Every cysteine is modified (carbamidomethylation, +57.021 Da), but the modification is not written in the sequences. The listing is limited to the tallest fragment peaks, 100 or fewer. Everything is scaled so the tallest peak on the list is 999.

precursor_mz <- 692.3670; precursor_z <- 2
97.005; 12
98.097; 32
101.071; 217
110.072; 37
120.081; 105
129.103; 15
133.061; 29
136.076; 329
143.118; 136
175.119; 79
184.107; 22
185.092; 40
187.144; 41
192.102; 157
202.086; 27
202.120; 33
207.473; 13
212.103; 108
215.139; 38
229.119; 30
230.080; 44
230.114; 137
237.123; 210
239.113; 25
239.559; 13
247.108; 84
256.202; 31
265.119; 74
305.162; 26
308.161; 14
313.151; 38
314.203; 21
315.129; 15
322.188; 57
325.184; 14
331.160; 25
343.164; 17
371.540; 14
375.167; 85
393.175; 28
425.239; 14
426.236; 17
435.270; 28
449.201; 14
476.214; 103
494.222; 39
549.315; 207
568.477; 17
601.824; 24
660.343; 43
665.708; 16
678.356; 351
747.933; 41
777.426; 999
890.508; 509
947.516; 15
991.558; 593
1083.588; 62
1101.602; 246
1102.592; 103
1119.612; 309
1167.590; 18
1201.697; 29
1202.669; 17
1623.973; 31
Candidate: YTQTIVENLFR
Posterior probability: 99%
PTMs: none
Elemental formula: C63H98N16O19
Calculated monoisotopic mass: 1382.7194 Da
Precursor error: +0.0 ppm
Intensity explained: 84%
Cleavages seen: 9 of 10
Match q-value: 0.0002
Measured neutral mass: 1382.719 Da
Residues whose order the peaks leave open: Y1-T2
Annotated peaks: 101.071 immonium Q | 120.081 immonium F | 136.076 immonium Y | 175.119 y1 | 187.144 int TI-CO | 202.120 int TQ-CO | 212.103 int TQ-H2O | 215.139 int TI | 229.119 int VE | 230.114 int TQ | 237.123 a2 | 247.108 b2-H2O | 265.119 b2 | 305.162 y2-NH3 | 313.151 int TQT-H2O | 322.188 y2 | 331.160 int TQT | 343.164 int VEN | 375.167 b3-H2O | 393.175 b3 | 435.270 y3 | 476.214 b4-H2O | 494.222 b4 | 549.315 y4 | 601.824 y10-H2O(2+) | 660.343 y5-H2O | 678.356 y5 | 777.426 y6 | 890.508 y7 | 991.558 y8 | 1101.602 y9-H2O | 1102.592 y9-NH3 | 1119.612 y9 | 1202.669 y10-H2O

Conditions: The sample material stems from Flavobacterium johnsoniae. Recorded for this sample: strain: CJ1827 (streptomycin-resistant derivative of ATCC 17061); material: cell lysate; medium: Casitone Yeast Extract (CYE); extract: anti-GFP co-immunoprecipitation after DSSO cross-linking. Proteins were proteolysed with trypsin. Recorded on Q Exactive Plus. Fragment m/z values are singly charged equivalents where a charge could be assigned, and as recorded otherwise.